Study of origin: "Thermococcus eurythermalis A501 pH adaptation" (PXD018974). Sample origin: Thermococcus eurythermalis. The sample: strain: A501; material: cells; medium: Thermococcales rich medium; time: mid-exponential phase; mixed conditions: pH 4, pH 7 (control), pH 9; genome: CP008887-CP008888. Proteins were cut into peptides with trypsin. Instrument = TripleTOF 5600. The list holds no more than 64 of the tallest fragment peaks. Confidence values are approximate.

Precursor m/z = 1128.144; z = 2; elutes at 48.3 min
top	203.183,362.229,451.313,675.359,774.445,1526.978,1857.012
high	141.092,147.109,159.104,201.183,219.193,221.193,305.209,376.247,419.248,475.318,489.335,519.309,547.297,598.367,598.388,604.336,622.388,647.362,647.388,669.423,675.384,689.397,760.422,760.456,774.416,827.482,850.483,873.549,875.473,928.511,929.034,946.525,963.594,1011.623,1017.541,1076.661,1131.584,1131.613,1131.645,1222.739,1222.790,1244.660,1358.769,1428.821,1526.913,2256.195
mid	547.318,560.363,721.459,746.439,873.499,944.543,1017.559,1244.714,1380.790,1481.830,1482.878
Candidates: {"[iTRAQ8plex]-GGQGAVTAANILASAAFK[iTRAQ8plex]": "99%"}
Theoretical neutral mass: 2254.2895 Da
Intensity explained: 36%
Source protein: Pyruvate/ketoisovalerate oxidoreductases common subunit gamma (TEU_01685, A0A097QRP2)
Protein positions: 10-27
Measured neutral mass: 2254.273 Da
Order not shown by the fragments: L12-A13, S14-A15
Matched peaks: [(451.313, "y1 +K[iTRAQ8plex]"), (598.388, "y2 +F"), (669.423, "y3 +A"), (827.482, "y5 +SA"), (1011.623, "y7 +LA"), (1380.790, "y11"), (1481.830, "y12 +T"), (362.229, "b1 +[iTRAQ8plex]-G"), (419.248, "b2 +G"), (547.318, "b3 +Q"), (604.336, "b4 +G"), (675.384, "b5 +A"), (774.445, "b6 +V"), (875.473, "b7 +T"), (946.525, "b8 +A"), (1017.559, "b9 +A"), (1131.613, "b10 +N"), (1244.714, "b11 +I"), (1428.821, "b13 +LA"), (928.511, "b8-H2O"), (519.309, "a3"), (746.439, "a6"), (305.209, "tag ion")]